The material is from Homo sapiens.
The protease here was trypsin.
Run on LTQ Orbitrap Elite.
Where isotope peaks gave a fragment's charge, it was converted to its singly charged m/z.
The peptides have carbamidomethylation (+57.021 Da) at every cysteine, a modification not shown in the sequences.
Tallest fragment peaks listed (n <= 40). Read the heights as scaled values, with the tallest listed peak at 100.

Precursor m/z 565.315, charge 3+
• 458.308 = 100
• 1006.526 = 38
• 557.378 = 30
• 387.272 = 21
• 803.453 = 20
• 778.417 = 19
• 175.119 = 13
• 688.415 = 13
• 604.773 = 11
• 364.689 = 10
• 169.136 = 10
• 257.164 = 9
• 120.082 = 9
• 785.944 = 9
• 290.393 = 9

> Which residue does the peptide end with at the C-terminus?
Arginine (R)

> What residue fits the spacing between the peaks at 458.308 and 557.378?
Difference 99.070, in line with valine (V) (residue mass 99.068).

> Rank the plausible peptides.
LIHALDDLDMVAIVR (confidence 99%)

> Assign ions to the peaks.
  175.119 y1
  387.272 y3
  458.308 y4
  557.378 y5
  688.415 y6
  803.453 y7
  778.417 b7
  1006.526 b9
  257.164 y2-NH3

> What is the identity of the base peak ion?
At m/z 458.308: y4, corresponding to the last 4 residues (AIVR), charge 1+.

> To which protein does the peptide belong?
X-ray repair cross-complementing protein 5 (XRCC5, P13010), residues 380 to 394.

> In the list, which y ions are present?
y1, y3, y4, y5, y6 and y7.